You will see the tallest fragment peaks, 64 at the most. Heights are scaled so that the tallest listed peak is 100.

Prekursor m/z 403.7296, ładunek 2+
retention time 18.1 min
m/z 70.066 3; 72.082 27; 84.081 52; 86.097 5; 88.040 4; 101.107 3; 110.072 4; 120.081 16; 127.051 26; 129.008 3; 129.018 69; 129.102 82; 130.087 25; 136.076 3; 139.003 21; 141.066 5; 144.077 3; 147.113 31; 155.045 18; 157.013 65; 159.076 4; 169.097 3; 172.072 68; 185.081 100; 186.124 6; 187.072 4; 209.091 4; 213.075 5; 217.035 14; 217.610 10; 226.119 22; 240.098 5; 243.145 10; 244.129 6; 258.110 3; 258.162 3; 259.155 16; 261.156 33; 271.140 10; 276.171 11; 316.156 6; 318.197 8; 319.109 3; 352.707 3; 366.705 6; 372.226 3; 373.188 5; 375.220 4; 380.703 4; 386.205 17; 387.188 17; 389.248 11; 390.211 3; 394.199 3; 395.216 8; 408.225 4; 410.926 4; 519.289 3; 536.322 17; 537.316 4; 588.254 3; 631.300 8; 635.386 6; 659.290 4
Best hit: GNVFKNK
Est. probability: 99%
Modified residues: none; Formula: C36H59N11O10; Calculated monoisotopic mass: 805.4446 Da; Matched intensity: 47%; From protein: Large ribosomal subunit protein eL19 (Rpl19, P84099); Location: 129-135; Taxon: Mus musculus; Residues the ladder does not order: none
Fragment assignments: 72.082 (immonium V), 84.081 (immonium K-NH3), 101.107 (immonium K), 120.081 (immonium F), 129.102 (y1-H2O), 130.087 (y1-NH3), 144.077 (a2), 147.113 (y1), 155.045 (b2-NH3), 172.072 (b2), 243.145 (a3), 244.129 (y2-NH3), 261.156 (y2), 271.140 (b3), 318.197 (y5²⁺), 366.705 (y6-NH3²⁺), 372.226 (y3-NH3), 375.220 (y6²⁺), 389.248 (y3), 390.211 (FKN internal), 395.216 (precursor-NH3²⁺), 519.289 (y4-NH3), 536.322 (y4), 635.386 (y5)

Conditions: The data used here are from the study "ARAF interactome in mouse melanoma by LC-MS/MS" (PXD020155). Sample from Mus musculus. Recorded for this sample: strain: NRAS-mutated mouse melanoma cells; material: cultured melanoma cells; medium: HAM F-12 with 10% fetal bovine serum; extract: anti-ARAF immunoprecipitation, on-bead tryptic digest. The protein sample was treated with trypsin for digestion. Mass spectrometer: Q Exactive HF-X. Fragmentation method: HCD.